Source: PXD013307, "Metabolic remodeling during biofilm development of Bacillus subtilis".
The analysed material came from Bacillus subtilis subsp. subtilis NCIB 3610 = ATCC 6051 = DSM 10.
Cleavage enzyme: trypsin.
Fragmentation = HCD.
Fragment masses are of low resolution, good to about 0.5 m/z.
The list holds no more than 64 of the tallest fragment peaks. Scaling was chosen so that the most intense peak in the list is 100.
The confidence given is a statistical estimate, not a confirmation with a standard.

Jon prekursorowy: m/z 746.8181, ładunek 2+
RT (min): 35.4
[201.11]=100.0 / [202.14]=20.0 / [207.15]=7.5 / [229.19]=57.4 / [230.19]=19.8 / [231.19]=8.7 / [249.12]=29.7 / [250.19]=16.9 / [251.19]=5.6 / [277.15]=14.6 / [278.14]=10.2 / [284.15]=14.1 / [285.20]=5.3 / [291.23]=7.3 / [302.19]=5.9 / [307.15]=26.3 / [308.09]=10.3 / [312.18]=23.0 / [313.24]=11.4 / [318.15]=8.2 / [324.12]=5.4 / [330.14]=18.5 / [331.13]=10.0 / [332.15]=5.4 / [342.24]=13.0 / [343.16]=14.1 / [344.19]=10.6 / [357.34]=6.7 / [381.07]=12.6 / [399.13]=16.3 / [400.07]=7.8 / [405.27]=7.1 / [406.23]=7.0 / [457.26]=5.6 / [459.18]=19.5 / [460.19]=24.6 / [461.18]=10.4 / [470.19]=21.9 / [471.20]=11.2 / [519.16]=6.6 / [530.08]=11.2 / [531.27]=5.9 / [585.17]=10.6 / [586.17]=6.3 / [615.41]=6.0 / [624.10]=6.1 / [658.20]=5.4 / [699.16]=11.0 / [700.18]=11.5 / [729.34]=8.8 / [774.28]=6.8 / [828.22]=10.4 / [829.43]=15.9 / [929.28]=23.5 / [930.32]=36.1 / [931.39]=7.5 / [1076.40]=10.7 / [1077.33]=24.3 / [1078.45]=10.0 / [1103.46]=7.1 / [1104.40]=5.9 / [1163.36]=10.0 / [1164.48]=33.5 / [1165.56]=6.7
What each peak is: 201.11 -> a2; 229.19 -> b2; 302.19 -> a3; 307.15 -> y2; 312.18 -> b3-H2O; 330.14 -> b3; 399.13 -> b4-H2O; 470.19 -> y3; 585.17 -> y4; 699.16 -> y5; 828.22 -> y6; 929.28 -> y7; 1076.40 -> y8; 1163.36 -> y9
Putative peptide: DLTSFTENDYC(cam)K [near certain, 99%]
Formula: C63H93N15O25S
Bond coverage: 9 of 11
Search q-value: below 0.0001
Neutral mass: 1491.622 Da